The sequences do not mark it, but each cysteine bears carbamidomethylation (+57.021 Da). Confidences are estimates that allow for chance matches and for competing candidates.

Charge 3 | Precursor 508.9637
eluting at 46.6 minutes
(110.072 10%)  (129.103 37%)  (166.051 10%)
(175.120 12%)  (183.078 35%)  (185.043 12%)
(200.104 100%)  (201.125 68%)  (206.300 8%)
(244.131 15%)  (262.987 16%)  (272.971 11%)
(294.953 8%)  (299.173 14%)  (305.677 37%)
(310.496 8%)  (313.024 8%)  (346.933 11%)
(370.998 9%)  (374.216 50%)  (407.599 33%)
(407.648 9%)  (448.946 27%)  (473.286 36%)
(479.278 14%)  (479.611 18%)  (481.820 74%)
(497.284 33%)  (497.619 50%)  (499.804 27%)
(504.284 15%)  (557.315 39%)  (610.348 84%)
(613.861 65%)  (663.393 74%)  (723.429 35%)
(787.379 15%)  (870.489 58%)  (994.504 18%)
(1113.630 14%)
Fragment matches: 175.120 [y1 +R], 374.216 [y3 +AQ], 473.286 [y4 +V], 610.348 [y5 +H], 305.677 [y5^2+], 723.429 [y6 +I], 870.489 [y7 +F], 499.804 [y8^2+ +K], 1113.630 [y9 +D], 557.315 [y9^2+], 613.861 [y10^2+ +L], 663.393 [y11^2+ +V], 200.104 [b2 +AQ], 299.173 [b3 +V], 183.078 [b2-NH3], 244.131 [int DK], 504.284 [int LDKF], 110.072 [imm(H)]
Putative peptide: AQVLDKFIHVAQR - 99%
PTMs: none; Mass error: +7.9 ppm; Intensity explained: 59%; Protein: RAS guanyl-releasing protein 4 (RASGRP4, Q8TDF6); Residues: 268-280; Protein's organism: Homo sapiens; Neutral mass: 1523.869 Da; Order not fixed by the main ion series: A1-Q2, A11-Q12

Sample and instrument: The analysed material came from Homo sapiens. Protein digestion was performed with trypsin. Peptides were fragmented with HCD.